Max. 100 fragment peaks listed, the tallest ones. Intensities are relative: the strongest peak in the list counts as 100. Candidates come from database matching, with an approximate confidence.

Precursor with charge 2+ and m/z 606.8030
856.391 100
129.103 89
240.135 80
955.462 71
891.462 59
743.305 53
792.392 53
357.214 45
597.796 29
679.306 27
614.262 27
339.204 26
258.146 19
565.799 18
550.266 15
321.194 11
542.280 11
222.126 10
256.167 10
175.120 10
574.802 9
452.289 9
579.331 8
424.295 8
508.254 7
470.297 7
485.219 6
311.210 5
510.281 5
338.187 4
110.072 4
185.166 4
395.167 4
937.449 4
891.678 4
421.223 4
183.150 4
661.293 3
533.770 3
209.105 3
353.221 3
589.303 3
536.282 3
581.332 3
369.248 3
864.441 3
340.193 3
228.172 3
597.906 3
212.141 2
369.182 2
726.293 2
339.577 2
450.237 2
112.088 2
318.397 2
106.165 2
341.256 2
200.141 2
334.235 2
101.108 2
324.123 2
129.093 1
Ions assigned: y1 +R = 175.120; y3 +VM[Oxidation] = 421.223; y4 +E = 550.266; y7 +IEY = 955.462; b2 +KE = 258.146; b6 = 792.392; b7 +V = 891.462; y7-H2O = 937.449; b2-H2O = 240.135; b3-H2O = 353.221; a1 = 101.108; precursor-CH4SO²⁺ = 574.802; precursor-H2O²⁺ = 597.796; imm(R-NH3) = 112.088
Peptide call: KEIEYEVM[Oxidation]R 0.90
PTMs: oxidation on M8 | Monoisotopic mass: 1211.5856 Da | Precursor error: +4.8 ppm | Share of listed intensity explained: 39% | From protein: Carbamoyl phosphate synthase large chain (carB, A0A1M6J1Q2) | Protein positions: 214-222 | Measured neutral mass: 1211.591 Da | Termini: one end was not made by the enzyme | Stretches of unproven order: K1-E2, I3-Y5

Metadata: organism=Desulfofundulus sp. TPOSR. Sample details: strain: TPOSR (DSM 110707); genome: GCF_011393055.1; material: cells; treatment: lactate (20 mM) as electron donor; time: mid-exponential phase. Proteolysis: trypsin. Run on Orbitrap Exploris 480, fragmented with HCD.